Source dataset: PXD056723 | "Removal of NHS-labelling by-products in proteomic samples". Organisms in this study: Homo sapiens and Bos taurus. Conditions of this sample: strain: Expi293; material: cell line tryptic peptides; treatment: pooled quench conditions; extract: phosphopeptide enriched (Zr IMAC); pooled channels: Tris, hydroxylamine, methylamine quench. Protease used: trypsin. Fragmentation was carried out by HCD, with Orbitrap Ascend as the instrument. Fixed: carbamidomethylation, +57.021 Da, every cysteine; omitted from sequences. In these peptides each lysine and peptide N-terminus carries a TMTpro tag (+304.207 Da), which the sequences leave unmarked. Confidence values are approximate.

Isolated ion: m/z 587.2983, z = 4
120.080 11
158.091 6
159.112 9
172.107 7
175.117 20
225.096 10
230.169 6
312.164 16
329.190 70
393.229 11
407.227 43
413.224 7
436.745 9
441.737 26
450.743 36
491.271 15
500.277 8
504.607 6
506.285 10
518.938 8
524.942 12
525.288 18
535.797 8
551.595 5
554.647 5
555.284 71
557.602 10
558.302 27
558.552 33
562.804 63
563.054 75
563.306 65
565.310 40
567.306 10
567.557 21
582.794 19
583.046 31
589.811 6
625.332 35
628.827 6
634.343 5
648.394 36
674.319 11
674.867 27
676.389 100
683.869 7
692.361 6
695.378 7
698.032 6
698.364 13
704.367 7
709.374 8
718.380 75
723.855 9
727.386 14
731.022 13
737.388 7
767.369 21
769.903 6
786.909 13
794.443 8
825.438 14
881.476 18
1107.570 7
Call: SGGGLHSVAEGVRLS[Phospho]PEPGR [0.99]
Formula: C90[13C]7H162N29[15N]2O34P
Theoretical neutral mass: 2345.1814 Da
Error: -7.4 ppm
Matched intensity: 73%
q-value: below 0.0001
Observed mass: 2345.164 Da
Fragment assignments: 158.091 -> y1-NH3 | 175.117 -> y1 | 225.096 -> internal HS | 312.164 -> y3-NH3 | 329.190 -> y3 | 407.227 -> b6++ | 441.737 -> b7-H2O++ | 450.743 -> b7++ | 491.271 -> b8-H2O++ | 500.277 -> b8++ | 504.607 -> b13+++ | 506.285 -> b3 | 525.288 -> y10-H3PO4++ | 535.797 -> b9++ | 555.284 -> y5 | 557.602 -> y15+++ | 562.804 -> p-H3PO4++++ | 563.054 -> p-H3PO4++++ iso1 | 563.306 -> b4 | 582.794 -> p-H2O++++ | 583.046 -> p-NH3++++ | 589.811 -> y11-H3PO4++ | 625.332 -> y12-H3PO4++ | 628.827 -> b11++ | 648.394 -> a5 | 674.319 -> y12++ | 674.867 -> y13-H3PO4++ | 676.389 -> b5 | 718.380 -> y14-H3PO4++ | 723.855 -> y13++ | 737.388 -> y7-H3PO4 | 767.369 -> y14++ | 786.909 -> y15-H3PO4++